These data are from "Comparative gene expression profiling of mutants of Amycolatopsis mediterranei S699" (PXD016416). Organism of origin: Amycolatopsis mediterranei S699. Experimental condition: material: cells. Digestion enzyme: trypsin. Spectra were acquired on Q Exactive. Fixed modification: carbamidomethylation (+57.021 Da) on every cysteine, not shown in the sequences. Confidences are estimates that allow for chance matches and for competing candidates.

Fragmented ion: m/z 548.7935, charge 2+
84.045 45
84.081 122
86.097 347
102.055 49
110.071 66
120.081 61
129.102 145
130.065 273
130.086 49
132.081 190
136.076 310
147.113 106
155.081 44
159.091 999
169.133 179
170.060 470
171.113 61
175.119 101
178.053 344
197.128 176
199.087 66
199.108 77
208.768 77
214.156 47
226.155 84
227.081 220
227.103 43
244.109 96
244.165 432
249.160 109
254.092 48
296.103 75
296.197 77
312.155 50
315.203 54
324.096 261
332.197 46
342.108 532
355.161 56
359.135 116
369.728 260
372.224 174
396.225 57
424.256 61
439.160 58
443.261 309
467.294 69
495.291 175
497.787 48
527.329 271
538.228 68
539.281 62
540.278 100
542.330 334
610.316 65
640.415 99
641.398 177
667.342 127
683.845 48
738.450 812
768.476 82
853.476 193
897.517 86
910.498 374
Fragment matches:
immonium K-NH3 84.081
y1-H2O 129.102
y1-NH3 130.086
y1 147.113
immonium W 159.091
int. PV-CO 169.133
int. VA 171.113
int. PV 197.128
y2-H2O 226.155
b2 244.109
y2 244.165
int. PVV 296.197
int. DPV 312.155
y3 315.203
b3 359.135
y8++ 369.728
y4 372.224
int. PVVAG 424.256
y5 443.261
int. PVVAGA 495.291
precursor-NH3++ 540.278
y6 542.330
y7 641.398
y8 738.450
y9 853.476
y10 910.498
Possible sequences: {"WGDPVVAGAPK": "very strong"}
Formula: C51H77N13O14
Theoretical neutral mass: 1095.5713 Da
Precursor mass error: +1.1 ppm
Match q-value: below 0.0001
Source protein: Phosphatase (RAM_47580, A0A9R0UFK4)
Taxon: Amycolatopsis mediterranei